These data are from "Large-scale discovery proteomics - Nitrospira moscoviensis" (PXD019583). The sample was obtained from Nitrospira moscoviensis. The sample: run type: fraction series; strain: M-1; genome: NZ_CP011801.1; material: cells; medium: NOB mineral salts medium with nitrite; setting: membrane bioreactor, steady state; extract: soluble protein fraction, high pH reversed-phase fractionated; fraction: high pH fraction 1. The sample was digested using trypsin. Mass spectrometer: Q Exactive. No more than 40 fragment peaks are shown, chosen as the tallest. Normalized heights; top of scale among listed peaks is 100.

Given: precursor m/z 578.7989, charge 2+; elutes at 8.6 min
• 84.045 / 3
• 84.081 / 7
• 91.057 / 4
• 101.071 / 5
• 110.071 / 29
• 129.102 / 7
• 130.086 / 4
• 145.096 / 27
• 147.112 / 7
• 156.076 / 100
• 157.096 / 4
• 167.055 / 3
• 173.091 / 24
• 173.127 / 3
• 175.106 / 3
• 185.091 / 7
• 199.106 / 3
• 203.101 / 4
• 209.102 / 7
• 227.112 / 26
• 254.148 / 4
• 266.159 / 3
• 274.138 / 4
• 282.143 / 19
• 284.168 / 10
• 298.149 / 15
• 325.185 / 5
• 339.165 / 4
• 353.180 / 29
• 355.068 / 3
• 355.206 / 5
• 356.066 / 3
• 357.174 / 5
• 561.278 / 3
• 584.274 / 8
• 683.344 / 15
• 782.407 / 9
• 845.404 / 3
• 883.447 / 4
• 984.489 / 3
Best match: TATTVVNDAHK (very high)
Molecular formula: C48H81N15O18 | Theoretical neutral mass: 1155.5884 Da | Precursor error: -4.5 ppm | Cleavages seen: 8 of 10 | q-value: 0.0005 | Precursor neutral mass: 1155.583 Da
Peak annotations: 110.07 [imm(H)]; 145.10 [a2]; 173.09 [b2]; 683.34 [y6]; 284.17 [y2]; 782.41 [y7]; 584.27 [y5]; 147.11 [y1]; 84.08 [imm(K-17)]; 129.10 [y1-18]; 355.21 [y3]; 357.17 [b4-18]; 883.45 [y8]; 130.09 [y1-17]; 274.14 [b3]; 266.16 [y2-18]; 984.49 [y9]